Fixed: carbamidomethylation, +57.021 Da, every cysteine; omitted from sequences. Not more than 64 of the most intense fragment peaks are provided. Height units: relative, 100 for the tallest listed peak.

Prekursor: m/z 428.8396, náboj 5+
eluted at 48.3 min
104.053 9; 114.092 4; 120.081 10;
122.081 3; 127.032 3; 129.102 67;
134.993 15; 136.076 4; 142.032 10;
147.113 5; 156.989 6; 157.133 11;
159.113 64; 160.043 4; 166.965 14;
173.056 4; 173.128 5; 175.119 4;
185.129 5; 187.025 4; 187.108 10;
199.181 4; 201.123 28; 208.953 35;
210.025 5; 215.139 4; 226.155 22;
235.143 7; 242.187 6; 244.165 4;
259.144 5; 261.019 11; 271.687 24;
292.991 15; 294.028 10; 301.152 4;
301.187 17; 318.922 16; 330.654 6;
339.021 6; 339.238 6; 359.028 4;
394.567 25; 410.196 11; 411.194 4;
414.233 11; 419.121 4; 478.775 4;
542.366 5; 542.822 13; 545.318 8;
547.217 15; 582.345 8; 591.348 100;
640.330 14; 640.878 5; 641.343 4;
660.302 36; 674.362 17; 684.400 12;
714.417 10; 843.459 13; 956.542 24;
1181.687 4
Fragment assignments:
591.35  y11²⁺
129.10  y1-H2O
159.11  int(SV-CO)
660.30  b6
201.12  int(IS)
394.57  y11³⁺
956.54  y9
271.69  y5²⁺
226.16  y2-H2O
301.19  y3
640.33  int(PKLEGD)
843.46  y8
542.82  y10²⁺
684.40  y13²⁺
414.23  b4
714.42  y7
187.11  int(SV)
104.05  Imm-M
582.35  y11-H2O²⁺
339.24  int(PKL)
330.65  b6²⁺
242.19  b2
640.88  y12²⁺
173.13  int(IS-CO)
542.37  y5
147.11  y1
478.78  y9²⁺
244.17  y2
419.12  int(GDMD)
301.15  int(KGD)
173.06  int(GD)
1181.69  y11
Peptide: IKGDMDISVPKLEGDLKGPK [almost certain, 99%]
PTMs: none
Chemical formula: C94H162N24O30S
Error: +0.3 ppm
Matched intensity: 67%
From protein: Neuroblast differentiation-associated protein AHNAK (AHNAK, Q09666)
Protein's organism: Homo sapiens
Precursor neutral mass: 2139.162 Da

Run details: Species sampled: Homo sapiens. Experimental condition: run type: fraction series; material: ureter tissue; clinical group: healthy; extract: whole tissue protein extract, OFFGel isoelectric focusing prefractionation, tryptic digest; method: Q Exactive, 120 min reversed-phase gradient, DDA; fraction: OFFGel fraction 10. Peptides were generated by digestion with trypsin. Peptide fragmentation: HCD.